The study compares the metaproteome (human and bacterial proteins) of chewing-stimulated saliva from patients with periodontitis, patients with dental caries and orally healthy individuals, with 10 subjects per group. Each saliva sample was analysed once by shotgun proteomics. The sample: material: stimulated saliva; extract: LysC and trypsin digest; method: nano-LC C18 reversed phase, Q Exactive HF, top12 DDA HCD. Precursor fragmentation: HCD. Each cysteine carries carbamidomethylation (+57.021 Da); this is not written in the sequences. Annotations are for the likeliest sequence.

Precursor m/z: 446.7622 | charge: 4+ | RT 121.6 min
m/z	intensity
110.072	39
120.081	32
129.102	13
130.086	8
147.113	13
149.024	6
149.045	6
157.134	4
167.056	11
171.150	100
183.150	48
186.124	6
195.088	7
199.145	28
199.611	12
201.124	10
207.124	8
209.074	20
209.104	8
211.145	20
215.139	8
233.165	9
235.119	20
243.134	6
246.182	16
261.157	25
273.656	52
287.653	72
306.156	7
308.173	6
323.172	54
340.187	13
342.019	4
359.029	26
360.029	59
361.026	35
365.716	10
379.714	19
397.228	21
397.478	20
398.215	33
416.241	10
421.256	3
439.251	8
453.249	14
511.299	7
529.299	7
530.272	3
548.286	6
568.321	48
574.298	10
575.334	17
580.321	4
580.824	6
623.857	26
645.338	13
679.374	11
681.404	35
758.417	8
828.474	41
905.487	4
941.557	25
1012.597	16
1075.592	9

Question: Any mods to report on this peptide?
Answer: No modifications to list.

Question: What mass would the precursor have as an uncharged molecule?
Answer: Computed: 1783.020 Da. Method: (m/z − 1.00728) × 4.

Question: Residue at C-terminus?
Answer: K (lysine).

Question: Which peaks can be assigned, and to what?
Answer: y1 +K 147.11 | y3 +GG 261.16 | y4 +H 398.22 | y4^2+ 199.61 | y5 +I 511.30 | y6 +G 568.32 | y7 +L 681.40 | y8 +F 828.47 | y9 +L 941.56 | y10 +A 1012.60 | y11^2+ +H 575.33 | y12^2+ +P 623.86 | y12^3+ 416.24 | y15^3+ +PIE 529.30 | y15^4+ 397.23 | b2 +VV 199.15 | y1-H2O 129.10 | y1-NH3 130.09 | y2-H2O 186.12 | y13-H2O^2+ 679.37 | a2 171.15 | internal-PI-CO 183.15 | internal-HG 195.09 | internal-PH-CO 207.12 | internal-HA 209.10 | internal-PI 211.15 | internal-IE-CO 215.14 | internal-PH 235.12 | internal-IE 243.13 | internal-PHA 306.16 | internal-GIH 308.17 | internal-PIE 340.19 | internal-LGIH 421.26 | internal-PIEPH 574.30 | internal-PIEPHA 645.34 | imm. H 110.07 | imm. F 120.08 | y15^4+ 13C 397.48

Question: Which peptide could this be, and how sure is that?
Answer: VVPIEPHALFLGIHGGK
Confidence: 0.99